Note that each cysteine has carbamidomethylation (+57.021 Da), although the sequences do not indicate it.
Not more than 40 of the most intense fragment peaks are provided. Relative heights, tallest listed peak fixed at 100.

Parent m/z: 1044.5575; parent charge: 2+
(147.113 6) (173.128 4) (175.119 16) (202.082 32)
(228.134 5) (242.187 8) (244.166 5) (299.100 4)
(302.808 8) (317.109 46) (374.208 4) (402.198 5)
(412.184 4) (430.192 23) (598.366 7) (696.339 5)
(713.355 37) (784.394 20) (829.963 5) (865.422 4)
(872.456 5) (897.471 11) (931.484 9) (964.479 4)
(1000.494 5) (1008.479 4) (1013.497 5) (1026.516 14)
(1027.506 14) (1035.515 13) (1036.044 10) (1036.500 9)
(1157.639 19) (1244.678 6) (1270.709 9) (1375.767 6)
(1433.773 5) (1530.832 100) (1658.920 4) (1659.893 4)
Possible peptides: {"NSDLKPYIIFIAPPSQER": "99%"}
Mods: none
Formula: C96H150N24O28
Bond coverage: 11 of 17
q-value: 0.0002
Protein: Protein PALS1 (Pals1, Q9JLB2)
Location: 587-604
Residues whose order the peaks leave open: N1-S2, I9-F10, P13-E17
Annotation: y(1) at 175.119 | y(6) at 713.355 | y(7) at 784.394 | y(8) at 897.471 | y(10) at 1157.639 | y(11) at 1270.709 | y(12) at 1433.773 | y(13) at 1530.832 | y(14) at 1658.920 | y(14)++ at 829.963 | b(2) at 202.082 | b(3) at 317.109 | b(4) at 430.192 | b(8) at 931.484 | b(12) at 1375.767 | y(6)-NH3 at 696.339 | y(9)-NH3 at 1027.506 | b(3)-H2O at 299.100 | b(4)-H2O at 412.184 | a(4) at 402.198 | prec-NH3++ at 1036.044 | int. LK at 242.187 | int. PYI at 374.208

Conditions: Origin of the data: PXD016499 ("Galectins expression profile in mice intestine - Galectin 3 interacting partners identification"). Species of origin: Mus musculus. Conditions of this sample: strain: C57BL/6; material: jejunum enterocytes. The enzyme used for digestion was trypsin. Which fragmentation method? HCD.